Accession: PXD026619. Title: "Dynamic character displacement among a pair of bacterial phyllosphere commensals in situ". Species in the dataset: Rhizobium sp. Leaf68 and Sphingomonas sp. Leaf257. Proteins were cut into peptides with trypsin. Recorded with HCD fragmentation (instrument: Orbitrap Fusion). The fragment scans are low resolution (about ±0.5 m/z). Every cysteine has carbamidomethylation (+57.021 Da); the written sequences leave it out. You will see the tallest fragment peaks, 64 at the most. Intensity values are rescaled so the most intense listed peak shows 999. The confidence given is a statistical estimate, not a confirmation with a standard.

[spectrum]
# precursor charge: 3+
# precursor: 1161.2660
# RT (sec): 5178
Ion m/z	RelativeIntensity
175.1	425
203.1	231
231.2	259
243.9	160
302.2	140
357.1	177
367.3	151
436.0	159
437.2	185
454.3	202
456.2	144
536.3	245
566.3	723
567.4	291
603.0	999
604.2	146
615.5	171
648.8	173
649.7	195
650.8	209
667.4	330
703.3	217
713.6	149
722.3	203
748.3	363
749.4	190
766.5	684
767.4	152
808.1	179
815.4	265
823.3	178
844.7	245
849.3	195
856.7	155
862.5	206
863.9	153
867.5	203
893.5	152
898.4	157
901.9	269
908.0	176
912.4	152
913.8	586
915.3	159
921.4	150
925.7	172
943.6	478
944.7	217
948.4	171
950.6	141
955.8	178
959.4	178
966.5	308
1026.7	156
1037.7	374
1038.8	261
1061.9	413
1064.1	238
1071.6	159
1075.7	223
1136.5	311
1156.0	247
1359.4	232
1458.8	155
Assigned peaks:
y1 +R: 175.1
y8: 815.4
y9 +Q: 943.6
y10 +K: 1071.6
y16++: 844.7
y17++ +D: 901.9
y28++: 1458.8
y30+++ +HE: 1061.9
b4: 437.2
b5 +E: 566.3
b6 +T: 667.4
b7 +V: 766.5
b8 +T: 867.5
b9 +V: 966.5
b10 +A: 1037.7
b11 +V: 1136.5
b17++: 898.4
b7-H2O: 748.3
b9-H2O: 948.4
y20++ or b20-H2O++: 1075.7
b5 isotope: 567.4
b7-H2O isotope: 749.4
b7 isotope: 767.4
y9 isotope: 944.7
b10 isotope: 1038.8
Top hit: IGEHETVTVAVPVVFTDEDESGVKQGGVLNVTR - 0.99
Mods: none
Elemental formula: C151H245N41O53
Calculated mass: 3480.7736 Da
Precursor mass error: +0.7 ppm
Explained intensity: 48%
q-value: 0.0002
Protein: Large ribosomal subunit protein bL25 (rplY, A0ABU5LTZ3)
Location: 93-125
Observed mass: 3480.776 Da
Order taken from the database: I1-E3, P12-T16, E18-V23, G26-T32